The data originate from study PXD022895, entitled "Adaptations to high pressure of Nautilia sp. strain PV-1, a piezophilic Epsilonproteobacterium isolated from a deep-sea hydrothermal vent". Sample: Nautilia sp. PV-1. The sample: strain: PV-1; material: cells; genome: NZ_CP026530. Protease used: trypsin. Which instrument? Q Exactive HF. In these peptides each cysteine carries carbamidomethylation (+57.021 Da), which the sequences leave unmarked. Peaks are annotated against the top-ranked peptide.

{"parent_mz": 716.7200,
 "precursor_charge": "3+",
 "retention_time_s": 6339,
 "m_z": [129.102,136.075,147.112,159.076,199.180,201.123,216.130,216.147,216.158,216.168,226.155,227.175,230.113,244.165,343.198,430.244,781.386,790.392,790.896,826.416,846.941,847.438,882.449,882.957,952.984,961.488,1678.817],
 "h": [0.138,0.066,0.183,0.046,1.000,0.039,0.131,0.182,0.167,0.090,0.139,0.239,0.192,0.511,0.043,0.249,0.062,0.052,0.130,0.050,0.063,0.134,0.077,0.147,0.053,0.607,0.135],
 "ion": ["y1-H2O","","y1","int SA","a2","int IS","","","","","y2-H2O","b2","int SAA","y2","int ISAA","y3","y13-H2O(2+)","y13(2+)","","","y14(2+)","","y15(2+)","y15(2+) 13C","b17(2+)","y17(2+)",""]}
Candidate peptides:
* LISAAIEQNHDDKGIIWPK: 90%
PTMs: none; Molecular formula: C97H154N26O29; Monoisotopic mass: 2147.1375 Da; Share of listed intensity explained: 78%; Cleavages seen: 7 of 18; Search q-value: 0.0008; Protein match: Proline--tRNA ligase (proS, B9LA07); Location: 455-473